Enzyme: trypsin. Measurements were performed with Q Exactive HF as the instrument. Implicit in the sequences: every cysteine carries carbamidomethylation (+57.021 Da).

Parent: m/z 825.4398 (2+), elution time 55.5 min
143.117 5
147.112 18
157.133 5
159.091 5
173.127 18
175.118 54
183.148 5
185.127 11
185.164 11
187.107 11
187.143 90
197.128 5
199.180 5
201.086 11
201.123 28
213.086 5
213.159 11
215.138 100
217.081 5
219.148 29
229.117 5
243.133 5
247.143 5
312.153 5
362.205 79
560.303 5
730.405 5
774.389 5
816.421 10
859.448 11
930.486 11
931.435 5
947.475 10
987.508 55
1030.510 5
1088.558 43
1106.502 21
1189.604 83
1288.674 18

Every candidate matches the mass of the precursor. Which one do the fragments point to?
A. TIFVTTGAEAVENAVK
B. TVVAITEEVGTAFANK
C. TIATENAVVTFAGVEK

TIFVTTGAEAVENAVK, labeled A. Tally of matched b and y ions: 11 for A, 2 for B and 2 for C.

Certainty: 99%
Assigned peaks:
  147.11 y1
  173.13 internal VT-CO
  187.14 a2
  197.13 b2-H2O
  201.09 internal AE
  201.12 internal VT
  215.14 b2
  219.15 internal FV-CO
  229.12 internal VE
  247.14 internal FV
  362.21 b3
  560.30 y5
  730.41 y7
  859.45 y8
  930.49 y9
  987.51 y10
  1088.56 y11
  1189.60 y12
  1288.67 y13